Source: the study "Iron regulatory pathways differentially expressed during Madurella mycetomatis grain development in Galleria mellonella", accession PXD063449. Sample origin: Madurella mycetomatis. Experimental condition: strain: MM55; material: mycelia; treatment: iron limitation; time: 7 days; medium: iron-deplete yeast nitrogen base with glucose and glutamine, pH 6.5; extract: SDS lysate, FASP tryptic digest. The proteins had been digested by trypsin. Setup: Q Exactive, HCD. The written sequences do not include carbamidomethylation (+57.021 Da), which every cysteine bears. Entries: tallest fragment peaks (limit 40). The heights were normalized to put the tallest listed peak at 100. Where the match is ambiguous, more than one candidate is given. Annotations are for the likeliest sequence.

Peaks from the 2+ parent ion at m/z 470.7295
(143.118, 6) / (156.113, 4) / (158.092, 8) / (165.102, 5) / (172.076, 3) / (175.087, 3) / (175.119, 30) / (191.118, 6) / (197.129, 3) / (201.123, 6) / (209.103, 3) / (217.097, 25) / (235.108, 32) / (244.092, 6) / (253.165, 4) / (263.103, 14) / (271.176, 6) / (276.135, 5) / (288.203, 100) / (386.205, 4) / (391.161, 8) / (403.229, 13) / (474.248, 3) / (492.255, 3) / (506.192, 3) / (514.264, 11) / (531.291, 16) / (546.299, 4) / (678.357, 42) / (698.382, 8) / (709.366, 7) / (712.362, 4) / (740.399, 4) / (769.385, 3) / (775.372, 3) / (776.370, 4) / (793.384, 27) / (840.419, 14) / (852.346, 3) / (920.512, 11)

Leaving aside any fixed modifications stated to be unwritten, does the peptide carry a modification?
No, none to report.

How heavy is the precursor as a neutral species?
Computed: 939.444 Da. Method: (m/z − 1.00728) × 2.

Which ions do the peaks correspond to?
175.119 y1 +R, 288.203 y2 +L, 403.229 y3 +D, 531.291 y4 +Q, 678.357 y5 +F, 793.384 y6 +D, 263.103 b2 +FD, 158.092 y1-NH3, 271.176 y2-NH3, 386.205 y3-NH3, 514.264 y4-NH3, 775.372 y6-H2O, 235.108 a2, 244.092 int(QD), 276.135 int(FQ), 391.161 int(DFQ), 506.192 int(DFQD)

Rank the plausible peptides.
FDFQDLR (confidence 99%)

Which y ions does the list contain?
y1, y2, y3, y4, y5 and y6.

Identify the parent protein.
Eukaryotic translation initiation factor 3 subunit M (MMYC01_205045, A0A175W2W9), residues 333 to 339.